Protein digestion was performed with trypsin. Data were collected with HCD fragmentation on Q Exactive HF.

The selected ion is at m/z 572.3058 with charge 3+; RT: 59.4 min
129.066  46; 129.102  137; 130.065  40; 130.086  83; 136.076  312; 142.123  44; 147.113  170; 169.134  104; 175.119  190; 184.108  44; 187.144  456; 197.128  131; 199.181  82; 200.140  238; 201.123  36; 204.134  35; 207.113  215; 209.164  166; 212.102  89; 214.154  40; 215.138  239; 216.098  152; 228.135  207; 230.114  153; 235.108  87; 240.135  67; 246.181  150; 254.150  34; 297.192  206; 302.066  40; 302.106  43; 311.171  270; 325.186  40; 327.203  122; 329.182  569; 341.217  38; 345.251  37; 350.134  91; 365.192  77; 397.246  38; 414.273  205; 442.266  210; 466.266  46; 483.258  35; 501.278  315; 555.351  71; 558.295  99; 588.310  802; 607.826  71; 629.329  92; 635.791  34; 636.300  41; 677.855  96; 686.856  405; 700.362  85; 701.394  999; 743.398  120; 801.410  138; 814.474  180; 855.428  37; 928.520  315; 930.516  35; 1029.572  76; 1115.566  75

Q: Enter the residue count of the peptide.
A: Length: 17 residues.

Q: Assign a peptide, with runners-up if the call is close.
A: AGTIGTVADKTAYGYVK 99%

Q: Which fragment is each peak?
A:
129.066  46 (b2); 129.102  137 (y1-18); 130.065  40 (?); 130.086  83 (y1-17); 136.076  312 (Imm-Y); 142.123  44 (?); 147.113  170 (y1); 169.134  104 (?); 175.119  190 (?); 184.108  44 (?); 187.144  456 (?); 197.128  131 (?); 199.181  82 (?); 200.140  238 (?); 201.123  36 (?); 204.134  35 (?); 207.113  215 (?); 209.164  166 (?); 212.102  89 (b3-18); 214.154  40 (?); 215.138  239 (?); 216.098  152 (?); 228.135  207 (?); 230.114  153 (b3); 235.108  87 (?); 240.135  67 (?); 246.181  150 (y2); 254.150  34 (?); 297.192  206 (?); 302.066  40 (?); 302.106  43 (?); 311.171  270 (?); 325.186  40 (b4-18); 327.203  122 (?); 329.182  569 (?); 341.217  38 (?); 345.251  37 (?); 350.134  91 (?); 365.192  77 (?); 397.246  38 (?); 414.273  205 (?); 442.266  210 (?); 466.266  46 (y4); 483.258  35 (b6-18); 501.278  315 (?); 555.351  71 (?); 558.295  99 (y10(2+)); 588.310  802 (?); 607.826  71 (y11(2+)); 629.329  92 (y5); 635.791  34 (?); 636.300  41 (?); 677.855  96 (y13-18(2+)); 686.856  405 (y13(2+)); 700.362  85 (y6); 701.394  999 (?); 743.398  120 (y14(2+)); 801.410  138 (y7); 814.474  180 (?); 855.428  37 (?); 928.520  315 (?); 930.516  35 (?); 1029.572  76 (?); 1115.566  75 (y10)
Further peaks fit a co-eluting peptide: ITNILSPTQR [z=2] - y1 175.119, b2 215.138, b3 329.182, b4 442.266, y4 501.278, b5 555.351, y5 588.310, y6 701.394, y7 814.474, y8 928.520, y9 1029.572